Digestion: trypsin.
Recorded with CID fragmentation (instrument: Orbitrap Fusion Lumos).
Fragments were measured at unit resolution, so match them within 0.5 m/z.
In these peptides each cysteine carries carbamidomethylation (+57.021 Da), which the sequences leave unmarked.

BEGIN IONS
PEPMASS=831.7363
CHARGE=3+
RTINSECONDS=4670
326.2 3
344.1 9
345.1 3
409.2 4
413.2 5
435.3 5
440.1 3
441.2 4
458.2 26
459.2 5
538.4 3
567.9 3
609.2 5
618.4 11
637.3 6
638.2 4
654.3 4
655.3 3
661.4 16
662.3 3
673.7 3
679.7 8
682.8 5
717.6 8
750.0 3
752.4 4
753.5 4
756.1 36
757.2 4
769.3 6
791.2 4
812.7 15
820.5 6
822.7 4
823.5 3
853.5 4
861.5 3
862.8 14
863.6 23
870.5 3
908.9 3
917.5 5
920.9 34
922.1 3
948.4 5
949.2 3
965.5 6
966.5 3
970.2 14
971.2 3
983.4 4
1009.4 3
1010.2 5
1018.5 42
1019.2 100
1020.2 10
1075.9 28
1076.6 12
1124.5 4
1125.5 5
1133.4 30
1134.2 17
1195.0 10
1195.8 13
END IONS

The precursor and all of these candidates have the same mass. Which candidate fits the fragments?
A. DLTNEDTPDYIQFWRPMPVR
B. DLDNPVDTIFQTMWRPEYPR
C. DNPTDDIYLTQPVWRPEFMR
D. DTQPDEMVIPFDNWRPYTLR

DLDNPVDTIFQTMWRPEYPR, choice B.

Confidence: 99%
Labelled peaks:
b3-H2O	326.2
b3	344.1
y6^2	409.2
y3	435.3
b4-H2O	440.1
b4-NH3	441.2
b4	458.2
b4 iso1	459.2
y9^2	618.4
b6-NH3	637.3
b6	654.3
y5	661.4
y5 iso1	662.3
y17^3	717.6
b7-NH3	752.4
y11^2	756.1
b7	769.3
y12^2	812.7
y13^2	862.8
b8	870.5
y14^2	920.9
y15^2	970.2
b9	983.4
y16^2	1018.5
y17^2	1075.9
y18^2	1133.4